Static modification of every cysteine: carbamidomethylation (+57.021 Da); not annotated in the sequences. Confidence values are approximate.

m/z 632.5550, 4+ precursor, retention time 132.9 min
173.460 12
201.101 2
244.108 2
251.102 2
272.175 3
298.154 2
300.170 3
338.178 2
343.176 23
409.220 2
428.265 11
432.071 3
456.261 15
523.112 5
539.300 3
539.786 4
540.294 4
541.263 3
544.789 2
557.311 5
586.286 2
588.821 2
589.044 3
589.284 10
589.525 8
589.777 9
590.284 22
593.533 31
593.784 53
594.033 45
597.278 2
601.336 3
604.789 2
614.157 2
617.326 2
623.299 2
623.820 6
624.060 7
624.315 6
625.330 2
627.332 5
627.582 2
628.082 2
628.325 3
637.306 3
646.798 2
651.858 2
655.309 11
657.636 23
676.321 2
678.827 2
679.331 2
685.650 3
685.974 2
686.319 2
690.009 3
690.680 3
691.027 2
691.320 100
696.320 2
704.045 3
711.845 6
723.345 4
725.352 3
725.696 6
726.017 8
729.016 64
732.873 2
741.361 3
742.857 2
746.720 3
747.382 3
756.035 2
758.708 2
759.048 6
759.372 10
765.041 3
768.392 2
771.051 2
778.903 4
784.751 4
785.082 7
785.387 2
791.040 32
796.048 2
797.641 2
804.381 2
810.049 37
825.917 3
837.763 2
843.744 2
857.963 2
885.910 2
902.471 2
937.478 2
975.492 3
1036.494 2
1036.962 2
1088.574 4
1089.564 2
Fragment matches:
mz,ion
539.786,y9 2+
678.827,y11 2+ +YD
742.857,y12 2+ +Q
541.263,y13 3+ +H
590.284,y14 3+ +F
657.636,y16 3+ +SD
691.320,y17 3+ +T
729.016,y18 3+ +I
791.040,y19 3+ +W
593.533,y19 4+
810.049,y20 3+ +G
343.176,b3 +VGW
456.261,b4 +I
557.311,b5 +T
759.372,b7 +SD
586.286,b10 2+ +FHQ
902.471,y7-H2O
539.300,b5-H2O
741.361,b7-H2O
428.265,a4
244.108,int. GW
272.175,int. WI-CO
300.170,int. WI
593.784,y19 4+ M+1
594.033,y19 4+ M+2
679.331,y11 2+ M+1
Candidate: VGWITSDFHQYDTGFDLDRVR
Certainty: 99%
Modifications: none | Formula: C114H163N31O35 | Theoretical neutral mass: 2526.1928 Da | Matched intensity: 67% | Backbone bonds with an ion: 10 of 20 | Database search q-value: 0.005 | From protein: Ryanodine receptor 2 (Ryr2, E9Q401) | Protein positions: 1443-1463 | Peptide ends: one end was not made by the enzyme

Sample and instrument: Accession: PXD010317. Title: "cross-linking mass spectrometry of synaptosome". The sample material stems from Mus musculus. Recorded for this sample: run type: fraction series; strain: C57BL/6; material: hippocampus; extract: synaptosome fraction; treatment: DSSO cross-linking; fraction: SCX fraction 18. The protease used was trypsin. Mass spectrometer LTQ Orbitrap Elite, fragmentation CID.